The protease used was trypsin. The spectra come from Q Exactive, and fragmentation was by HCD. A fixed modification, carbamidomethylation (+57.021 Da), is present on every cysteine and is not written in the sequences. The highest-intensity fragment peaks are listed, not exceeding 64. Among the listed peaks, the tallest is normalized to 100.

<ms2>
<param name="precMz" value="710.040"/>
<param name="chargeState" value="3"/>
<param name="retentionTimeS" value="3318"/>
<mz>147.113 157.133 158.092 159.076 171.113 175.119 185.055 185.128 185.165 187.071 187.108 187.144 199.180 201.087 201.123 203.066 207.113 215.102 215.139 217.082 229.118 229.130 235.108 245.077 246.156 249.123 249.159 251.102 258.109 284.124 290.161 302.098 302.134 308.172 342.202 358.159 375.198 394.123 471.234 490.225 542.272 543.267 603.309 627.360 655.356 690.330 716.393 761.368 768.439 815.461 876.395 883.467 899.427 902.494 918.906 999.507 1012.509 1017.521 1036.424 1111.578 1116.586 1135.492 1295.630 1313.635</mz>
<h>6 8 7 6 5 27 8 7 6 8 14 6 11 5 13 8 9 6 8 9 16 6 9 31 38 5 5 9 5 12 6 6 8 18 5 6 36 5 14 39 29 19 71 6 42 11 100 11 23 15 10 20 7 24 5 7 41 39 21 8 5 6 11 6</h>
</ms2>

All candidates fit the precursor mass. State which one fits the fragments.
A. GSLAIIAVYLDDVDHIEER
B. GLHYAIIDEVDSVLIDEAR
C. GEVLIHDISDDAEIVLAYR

Answer: B

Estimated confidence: secure, 99%
Matched peaks:
157.133	int. AI-CO
158.092	y(1)-NH3
171.113	b(2)
175.119	y(1)
185.055	int. DS-H2O
185.128	int. AI
187.108	int. SV
201.087	int. EA
201.123	int. ID-CO
203.066	int. DS
207.113	int. YA-CO
215.102	int. VD
217.082	int. DE-CO
229.118	int. ID
229.130	y(2)-NH3
235.108	int. YA
245.077	int. DE
246.156	y(2)
284.124	int. VDS-H2O
290.161	b(3)-H2O
302.134	int. VDS
308.172	b(3)
342.202	int. IID
358.159	int. IDE
375.198	y(3)
471.234	b(4)
490.225	y(4)
542.272	b(5)
603.309	y(5)
627.360	a(6)
655.356	b(6)
716.393	y(6)
768.439	b(7)
815.461	y(7)
883.467	b(8)
902.494	y(8)
999.507	y(9)-H2O
1012.509	b(9)
1017.521	y(9)
1111.578	b(10)
1116.586	y(10)
1295.630	b(12)-H2O
1313.635	b(12)